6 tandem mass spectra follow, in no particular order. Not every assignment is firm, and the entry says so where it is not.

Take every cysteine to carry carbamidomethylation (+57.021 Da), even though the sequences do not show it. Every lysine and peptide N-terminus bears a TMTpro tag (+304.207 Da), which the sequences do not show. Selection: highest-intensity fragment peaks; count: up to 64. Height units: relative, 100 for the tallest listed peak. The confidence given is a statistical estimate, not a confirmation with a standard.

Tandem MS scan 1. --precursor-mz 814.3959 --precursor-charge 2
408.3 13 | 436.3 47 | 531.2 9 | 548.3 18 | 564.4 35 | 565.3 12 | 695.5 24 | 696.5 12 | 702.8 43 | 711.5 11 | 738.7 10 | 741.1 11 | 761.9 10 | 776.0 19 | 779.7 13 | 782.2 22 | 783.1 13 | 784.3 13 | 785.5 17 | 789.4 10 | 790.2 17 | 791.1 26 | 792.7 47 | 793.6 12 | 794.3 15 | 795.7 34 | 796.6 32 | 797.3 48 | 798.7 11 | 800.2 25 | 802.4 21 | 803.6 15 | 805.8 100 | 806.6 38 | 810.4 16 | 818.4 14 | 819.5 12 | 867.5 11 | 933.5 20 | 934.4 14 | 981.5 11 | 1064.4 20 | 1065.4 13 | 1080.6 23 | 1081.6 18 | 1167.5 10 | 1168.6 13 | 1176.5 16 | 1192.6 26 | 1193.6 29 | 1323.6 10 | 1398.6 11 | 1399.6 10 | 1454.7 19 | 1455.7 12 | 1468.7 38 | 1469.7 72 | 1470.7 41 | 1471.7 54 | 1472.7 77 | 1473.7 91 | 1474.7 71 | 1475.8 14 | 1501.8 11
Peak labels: 548.3 y5, 818.4 y8, 933.5 y9, 1064.4 y10, 1192.6 y11, 436.3 b1, 564.4 b2, 695.5 b3, 810.4 b4, 867.5 b5, 981.5 b6, 1080.6 b7, 1167.5 b8, 531.2 y5-NH3, 408.3 a1, 805.8 precursor-H2O++, 565.3 b2 isotope, 696.5 b3 isotope, 934.4 y9 isotope, 1065.4 y10 isotope, 1081.6 b7 isotope
Peptide matches:
1. MQMDGNVSGTQR | very strong, 99%
PTMs: only the fixed ones
Theoretical neutral mass: 1626.7779 Da
Backbone bonds with an ion: 8 of 11
Organism: Homo sapiens
Observed mass: 1626.777 Da

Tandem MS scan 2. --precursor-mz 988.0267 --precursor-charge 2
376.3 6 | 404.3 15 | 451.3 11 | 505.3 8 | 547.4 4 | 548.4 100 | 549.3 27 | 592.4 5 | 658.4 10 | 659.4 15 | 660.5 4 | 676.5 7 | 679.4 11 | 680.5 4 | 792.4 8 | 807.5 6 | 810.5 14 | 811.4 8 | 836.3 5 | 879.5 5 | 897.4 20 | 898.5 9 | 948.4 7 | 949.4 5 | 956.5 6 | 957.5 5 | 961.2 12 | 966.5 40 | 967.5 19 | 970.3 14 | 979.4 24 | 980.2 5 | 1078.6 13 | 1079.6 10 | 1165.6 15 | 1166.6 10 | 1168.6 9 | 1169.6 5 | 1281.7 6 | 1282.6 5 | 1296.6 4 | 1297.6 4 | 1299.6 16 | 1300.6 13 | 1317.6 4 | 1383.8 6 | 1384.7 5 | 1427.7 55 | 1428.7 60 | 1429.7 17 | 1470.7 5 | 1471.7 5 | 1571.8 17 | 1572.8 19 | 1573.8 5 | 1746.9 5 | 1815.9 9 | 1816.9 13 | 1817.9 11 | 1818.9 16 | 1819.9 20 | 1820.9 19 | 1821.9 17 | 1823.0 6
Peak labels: 451.3 y1, 548.4 y2, 676.5 y3, 807.5 y4, 1078.6 y7, 1165.6 y8, 1296.6 y9, 1383.8 y10, 1470.7 y11, 1571.8 y12, 404.3 b1, 505.3 b2, 592.4 b3, 679.4 b4, 810.5 b5, 897.4 b6, 1168.6 b9, 1299.6 b10, 1427.7 b11, 658.4 y3-H2O, 659.4 y3-NH3, 792.4 b5-H2O, 879.5 b6-H2O, 966.5 b7-H2O, 1281.7 b10-H2O, 376.3 a1, 956.5 a7, 549.3 y2 isotope, 660.5 y3-NH3 isotope, 680.5 b4 isotope, 811.4 b5 isotope, 898.5 b6 isotope, 967.5 b7-H2O isotope, 1079.6 y7 isotope, 1166.6 y8 isotope, 1169.6 b9 isotope, 1297.6 y9 isotope, 1300.6 b10 isotope, 1384.7 y10 isotope, 1428.7 b11 isotope, 1471.7 y11 isotope, 1572.8 y12 isotope
Peptide matches:
1. VTSSMSSPSMQPK | very strong, 99%
PTMs: only the fixed ones
Theoretical neutral mass: 1974.0411 Da
Backbone bonds with an ion: 10 of 12
Organism: Homo sapiens
Observed mass: 1974.039 Da

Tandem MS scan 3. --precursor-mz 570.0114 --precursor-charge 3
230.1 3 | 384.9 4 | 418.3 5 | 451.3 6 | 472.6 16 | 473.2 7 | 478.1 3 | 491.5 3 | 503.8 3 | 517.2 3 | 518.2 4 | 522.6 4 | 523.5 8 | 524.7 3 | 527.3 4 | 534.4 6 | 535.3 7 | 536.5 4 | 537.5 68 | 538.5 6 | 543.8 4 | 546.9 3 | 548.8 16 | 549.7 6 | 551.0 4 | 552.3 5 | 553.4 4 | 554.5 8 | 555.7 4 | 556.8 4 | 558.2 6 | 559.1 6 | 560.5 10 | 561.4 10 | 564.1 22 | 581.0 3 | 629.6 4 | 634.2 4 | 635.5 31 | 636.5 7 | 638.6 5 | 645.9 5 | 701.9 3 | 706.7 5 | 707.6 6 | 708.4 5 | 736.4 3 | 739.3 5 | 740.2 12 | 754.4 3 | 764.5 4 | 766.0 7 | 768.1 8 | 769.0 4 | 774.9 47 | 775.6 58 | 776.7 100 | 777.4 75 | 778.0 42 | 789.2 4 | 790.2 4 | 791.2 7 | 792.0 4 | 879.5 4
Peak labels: 635.5 y3, 764.5 y4, 879.5 y5, 418.3 b1, 560.5 b3, 472.6 b6++, 537.5 b7++, 564.1 precursor-H2O+++, 636.5 y3 isotope
Peptide matches:
1. LAALRDEPSK | very strong, 99%
PTMs: only the fixed ones
Theoretical neutral mass: 1707.0176 Da
Backbone bonds with an ion: 5 of 9
Organism: Homo sapiens
Observed mass: 1707.012 Da

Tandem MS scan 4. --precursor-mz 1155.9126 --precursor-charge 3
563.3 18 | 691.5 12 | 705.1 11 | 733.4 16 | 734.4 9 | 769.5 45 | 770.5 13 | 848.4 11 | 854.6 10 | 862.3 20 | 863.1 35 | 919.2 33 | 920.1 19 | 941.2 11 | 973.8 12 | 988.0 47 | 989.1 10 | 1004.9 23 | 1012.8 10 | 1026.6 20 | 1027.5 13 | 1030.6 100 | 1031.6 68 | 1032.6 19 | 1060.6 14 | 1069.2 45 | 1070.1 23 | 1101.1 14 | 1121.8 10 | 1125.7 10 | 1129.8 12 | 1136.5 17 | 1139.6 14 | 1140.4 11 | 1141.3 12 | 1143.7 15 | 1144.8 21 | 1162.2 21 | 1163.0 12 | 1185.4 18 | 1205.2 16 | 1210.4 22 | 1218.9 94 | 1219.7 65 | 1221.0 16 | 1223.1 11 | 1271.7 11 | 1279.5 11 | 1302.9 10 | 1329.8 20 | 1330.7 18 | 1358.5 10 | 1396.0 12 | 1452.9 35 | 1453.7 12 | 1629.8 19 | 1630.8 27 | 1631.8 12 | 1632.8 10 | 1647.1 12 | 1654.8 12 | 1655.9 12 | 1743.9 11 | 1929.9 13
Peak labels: 563.3 y4, 733.4 y6, 1030.6 y9, 1143.7 y10, 1329.8 y11, 1629.8 y14, 1221.0 y20++, 691.5 b4, 854.6 b5, 1026.6 b7, 1271.7 b9, 705.1 b10++, 769.5 b11++, 919.2 b13++, 1004.9 b15++, 1069.2 b16++, 1162.2 b17++, 1218.9 b18++, 1396.0 b22++, 1125.7 y10-H2O, 1139.6 b8-H2O, 734.4 y6 isotope, 1027.5 b7 isotope, 1031.6 y9 isotope, 1140.4 b8-H2O isotope, 1330.7 y11 isotope
Peptide matches:
1. TTLAYGDMNHEWIGNEWLPSLGLPQYR | very strong, 99%
PTMs: only the fixed ones
Theoretical neutral mass: 3464.7148 Da
Backbone bonds with an ion: 14 of 26
Organism: Homo sapiens
Observed mass: 3464.716 Da

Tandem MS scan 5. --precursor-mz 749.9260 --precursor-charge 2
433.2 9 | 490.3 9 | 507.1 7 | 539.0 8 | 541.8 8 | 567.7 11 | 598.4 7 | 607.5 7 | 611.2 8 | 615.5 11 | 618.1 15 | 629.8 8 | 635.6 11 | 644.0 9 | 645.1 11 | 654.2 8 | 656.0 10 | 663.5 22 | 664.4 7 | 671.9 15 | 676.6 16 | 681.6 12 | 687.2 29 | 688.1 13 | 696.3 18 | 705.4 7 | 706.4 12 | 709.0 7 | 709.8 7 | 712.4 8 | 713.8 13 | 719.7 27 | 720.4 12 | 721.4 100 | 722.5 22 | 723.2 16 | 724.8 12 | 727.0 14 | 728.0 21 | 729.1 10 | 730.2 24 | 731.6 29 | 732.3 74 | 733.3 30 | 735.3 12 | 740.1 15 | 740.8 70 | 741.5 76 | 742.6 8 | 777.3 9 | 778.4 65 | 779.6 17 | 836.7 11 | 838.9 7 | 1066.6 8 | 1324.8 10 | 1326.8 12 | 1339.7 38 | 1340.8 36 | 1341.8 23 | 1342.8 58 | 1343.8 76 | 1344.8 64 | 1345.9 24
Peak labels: 721.4 y3, 836.7 y4, 1066.6 y6, 433.2 b1, 663.5 b3, 778.4 b4, 1324.8 b6, 740.8 precursor-H2O++, 664.4 b3 isotope, 722.5 y3 isotope, 779.6 b4 isotope
Peptide matches:
1. QTEDKNR | moderate, 80%
2. something else | very weak, 20%
Observed mass: 1497.837 Da

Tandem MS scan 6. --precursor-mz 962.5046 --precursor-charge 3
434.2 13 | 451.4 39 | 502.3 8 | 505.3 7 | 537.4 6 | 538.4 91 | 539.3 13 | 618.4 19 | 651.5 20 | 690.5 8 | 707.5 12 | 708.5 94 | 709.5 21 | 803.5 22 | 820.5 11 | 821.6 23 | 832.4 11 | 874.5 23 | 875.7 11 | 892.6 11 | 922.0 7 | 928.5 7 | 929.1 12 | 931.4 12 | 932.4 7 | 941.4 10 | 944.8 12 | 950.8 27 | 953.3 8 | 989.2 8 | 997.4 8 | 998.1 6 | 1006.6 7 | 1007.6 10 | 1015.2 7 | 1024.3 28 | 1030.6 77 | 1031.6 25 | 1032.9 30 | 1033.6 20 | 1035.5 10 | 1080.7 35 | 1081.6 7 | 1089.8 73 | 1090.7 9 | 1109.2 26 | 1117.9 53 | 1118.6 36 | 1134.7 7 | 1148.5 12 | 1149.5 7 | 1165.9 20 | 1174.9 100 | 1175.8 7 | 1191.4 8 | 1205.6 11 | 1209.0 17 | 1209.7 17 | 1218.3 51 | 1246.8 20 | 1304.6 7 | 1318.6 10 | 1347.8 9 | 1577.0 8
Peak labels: 451.4 y1, 538.4 y2, 651.5 y3, 708.5 y4, 821.6 y5, 892.6 y6, 1007.6 y7, 820.5 y13++, 928.5 y15++, 1006.6 y17++, 1134.7 y20++, 1191.4 y21++, 434.2 b1, 505.3 b2, 618.4 b3, 803.5 b5, 874.5 b6, 1030.6 b8, 1246.8 b10, 1347.8 b11, 1577.0 b13, 832.4 b14++, 1032.9 b18++, 1089.8 b19++, 1117.9 b20++, 1174.9 b21++, 1218.3 b22++, 690.5 y4-H2O, 1024.3 b18-H2O++, 1080.7 b19-H2O++, 1109.2 b20-H2O++, 1165.9 b21-H2O++, 539.3 y2 isotope, 709.5 y4 isotope, 875.7 b6 isotope, 1031.6 b8 isotope
Peptide matches:
1. EALGQAGVSETDNSSQDALGLSK | very strong, 99%
PTMs: only the fixed ones
Theoretical neutral mass: 2884.4911 Da
Backbone bonds with an ion: 17 of 22
Organism: Homo sapiens
Observed mass: 2884.492 Da

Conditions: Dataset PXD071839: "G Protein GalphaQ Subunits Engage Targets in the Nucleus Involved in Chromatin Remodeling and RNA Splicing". Sample from Homo sapiens. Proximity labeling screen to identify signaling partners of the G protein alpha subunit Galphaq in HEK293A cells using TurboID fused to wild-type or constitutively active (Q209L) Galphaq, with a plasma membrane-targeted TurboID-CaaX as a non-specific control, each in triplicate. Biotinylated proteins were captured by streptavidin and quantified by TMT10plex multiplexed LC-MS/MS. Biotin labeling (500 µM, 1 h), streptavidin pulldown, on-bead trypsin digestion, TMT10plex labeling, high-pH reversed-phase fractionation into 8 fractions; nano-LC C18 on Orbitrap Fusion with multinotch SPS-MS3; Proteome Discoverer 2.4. Enzyme used for proteolysis: trypsin. Precursors were fragmented using CID; instrument: Orbitrap Fusion. MS2 resolution: low (0.5 m/z tolerance).